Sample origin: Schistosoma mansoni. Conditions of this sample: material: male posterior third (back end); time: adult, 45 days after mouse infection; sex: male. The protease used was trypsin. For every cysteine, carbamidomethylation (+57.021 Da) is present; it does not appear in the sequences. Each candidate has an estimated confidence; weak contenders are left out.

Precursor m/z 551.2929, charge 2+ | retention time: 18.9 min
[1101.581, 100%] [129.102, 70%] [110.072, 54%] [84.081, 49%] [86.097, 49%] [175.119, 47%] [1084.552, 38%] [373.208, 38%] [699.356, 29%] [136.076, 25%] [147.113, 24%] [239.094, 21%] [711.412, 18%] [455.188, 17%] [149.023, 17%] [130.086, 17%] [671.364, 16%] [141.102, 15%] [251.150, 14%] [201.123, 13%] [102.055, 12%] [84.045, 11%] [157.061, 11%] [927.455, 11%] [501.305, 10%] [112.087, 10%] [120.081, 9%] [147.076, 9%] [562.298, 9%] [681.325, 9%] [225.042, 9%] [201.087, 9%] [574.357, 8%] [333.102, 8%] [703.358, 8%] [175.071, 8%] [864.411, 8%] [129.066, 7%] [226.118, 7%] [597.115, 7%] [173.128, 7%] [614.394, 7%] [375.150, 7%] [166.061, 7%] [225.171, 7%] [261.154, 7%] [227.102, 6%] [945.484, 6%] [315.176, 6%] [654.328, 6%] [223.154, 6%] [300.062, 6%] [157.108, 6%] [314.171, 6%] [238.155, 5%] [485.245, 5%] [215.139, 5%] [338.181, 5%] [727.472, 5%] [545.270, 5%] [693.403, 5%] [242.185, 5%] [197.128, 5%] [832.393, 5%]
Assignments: 175.119 [y1 +R], 703.358 [y5], 832.393 [y6 +E], 945.484 [y7 +L], 562.298 [b4], 699.356 [b5 +H], 157.108 [y1-H2O], 545.270 [b4-NH3], 671.364 [a5], 1101.581 [precursor], 84.045 [imm. E-H2O], 86.097 [imm. L/I], 102.055 [imm. E], 110.072 [imm. H], 112.087 [imm. R-NH3], 136.076 [imm. Y]
Suggested sequence: RLEYHVER, probability 99%
Chemical formula: C48H76N16O14 | Calculated mass: 1100.5727 Da | Mass error: -1.3 ppm | Matched intensity: 39% | Cleavages seen: 6 of 7 | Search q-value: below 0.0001 | Source protein: ATP synthase subunit b (G4VJX8) | Taxon: Schistosoma mansoni | Order not fixed by the main ion series: V6-E7
Probably co-isolated: SSAEIIKPEK/2 at m/z 551.31, with 147.113 [y1], 175.071 [b2], 373.208 [y3], 375.150 [b4], 501.305 [y4], 727.472 [y6]